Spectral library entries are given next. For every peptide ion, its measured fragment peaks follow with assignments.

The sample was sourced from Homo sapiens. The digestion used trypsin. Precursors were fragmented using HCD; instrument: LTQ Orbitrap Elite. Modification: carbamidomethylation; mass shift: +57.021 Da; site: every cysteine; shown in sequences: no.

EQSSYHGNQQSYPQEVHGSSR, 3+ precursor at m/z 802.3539
* 127.039; 5
* 129.066; 9
* 136.076; 26 <immonium Y>
* 145.049; 6
* 175.118; 8 <y1>
* 205.070; 10
* 226.118; 15 <int(PQ)>
* 240.097; 19 <b2-H2O>
* 257.140; 4
* 258.108; 7 <b2>
* 272.135; 7 <y5²⁺>
* 285.134; 4
* 327.129; 6 <b3-H2O>
* 355.160; 12 <int(PQE)>
* 406.204; 22 <y4>
* 441.707; 5 <y8-NH3²⁺>
* 481.227; 8
* 498.747; 45 <y9²⁺>
* 507.207; 8 <b9-H2O²⁺>
* 539.779; 30
* 543.262; 30 <y5>
* 559.305; 9
* 580.278; 4 <y10²⁺>
* 597.240; 4
* 605.750; 4
* 606.246; 6
* 614.750; 6 <b11-H2O²⁺>
* 642.331; 19 <y6>
* 714.281; 5 <b6-H2O>
* 732.287; 5 <b6>
* 732.879; 4
* 736.878; 16
* 737.128; 21
* 748.144; 11
* 748.393; 18
* 748.642; 13
* 771.375; 21 <y7>
* 794.423; 10
* 882.421; 4
* 885.344; 8 <b8-H2O>
* 899.432; 14 <y8>
* 902.367; 5
* 903.367; 5 <b8>
* 905.926; 4
* 906.414; 5
* 941.491; 7
* 961.456; 4
* 979.465; 7 <y9-NH3>
* 996.485; 100 <y9>
* 1013.402; 10 <b9-H2O>
* 1031.415; 7 <b9>
* 1032.434; 4
* 1074.539; 6
* 1074.971; 5
* 1159.532; 10
* 1210.491; 6
* 1211.479; 5
* 1228.498; 12 <b11-H2O>
* 1246.569; 11 <y11>
* 1247.553; 10
* 1330.660; 19
* 1391.569; 7 <b12-H2O>
* 1392.559; 7 <b12-NH3>
* 1409.577; 6 <b12>
Certainty: very strong